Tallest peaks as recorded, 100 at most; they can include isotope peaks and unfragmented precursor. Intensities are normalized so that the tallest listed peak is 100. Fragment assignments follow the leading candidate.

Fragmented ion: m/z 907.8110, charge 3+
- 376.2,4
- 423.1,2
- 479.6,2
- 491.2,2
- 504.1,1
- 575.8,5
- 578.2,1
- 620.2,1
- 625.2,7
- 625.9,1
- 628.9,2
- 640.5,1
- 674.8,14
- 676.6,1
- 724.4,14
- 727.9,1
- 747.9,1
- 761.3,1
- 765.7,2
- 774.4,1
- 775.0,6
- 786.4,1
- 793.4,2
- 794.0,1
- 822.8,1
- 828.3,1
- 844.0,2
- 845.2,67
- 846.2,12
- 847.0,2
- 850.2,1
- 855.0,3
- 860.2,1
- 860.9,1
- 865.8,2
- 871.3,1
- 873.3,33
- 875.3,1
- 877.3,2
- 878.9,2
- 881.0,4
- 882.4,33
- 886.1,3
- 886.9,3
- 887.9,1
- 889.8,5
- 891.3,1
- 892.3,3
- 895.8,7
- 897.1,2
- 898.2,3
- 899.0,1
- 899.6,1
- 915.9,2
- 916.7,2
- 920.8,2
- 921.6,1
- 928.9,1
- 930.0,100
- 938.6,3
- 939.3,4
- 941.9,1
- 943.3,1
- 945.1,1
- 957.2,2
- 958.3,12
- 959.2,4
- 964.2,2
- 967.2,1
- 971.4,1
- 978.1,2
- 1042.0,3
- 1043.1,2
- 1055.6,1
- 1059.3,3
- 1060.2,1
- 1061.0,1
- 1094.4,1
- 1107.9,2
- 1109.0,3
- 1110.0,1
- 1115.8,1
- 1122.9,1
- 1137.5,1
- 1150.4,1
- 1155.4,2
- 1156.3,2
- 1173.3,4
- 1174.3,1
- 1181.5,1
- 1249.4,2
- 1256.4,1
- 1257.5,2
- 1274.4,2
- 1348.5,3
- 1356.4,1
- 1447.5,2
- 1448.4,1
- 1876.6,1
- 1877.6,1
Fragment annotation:
* 930.0 = b15-18(2+)
* 845.2 = y5
* 882.4 = b14(2+)
* 873.3 = b14-18(2+)
* 724.4 = b11(2+)
* 674.8 = b10(2+)
* 846.2 = y5 isotope
* 958.3 = y6
* 376.2 = y1
* 959.2 = y6 isotope
* 1059.3 = y7
* 1348.5 = b10
* 765.7 = b12-18(2+)
* 1249.4 = b9
* 1447.5 = b11
* 1448.4 = b11 isotope
* 1060.2 = y7 isotope
Potential peptides: {"[+229.1629]-INN[+0.9840]AC[+57.0215]FEAVVVTNTIPQEDK[+229.1629]": "weak", "[+229.1629]-IN[+0.9840]NAC[+57.0215]FEAVVVTNTIPQEDK[+229.1629]": "weak"}
These differ only in where the modification sits.
Neutral mass: 2720.411 Da

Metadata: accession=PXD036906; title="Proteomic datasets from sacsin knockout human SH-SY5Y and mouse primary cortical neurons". The sample comes from Mus musculus. Digest: trypsin. Fragmentation = CID. Fragment m/z values are accurate only to about 0.5.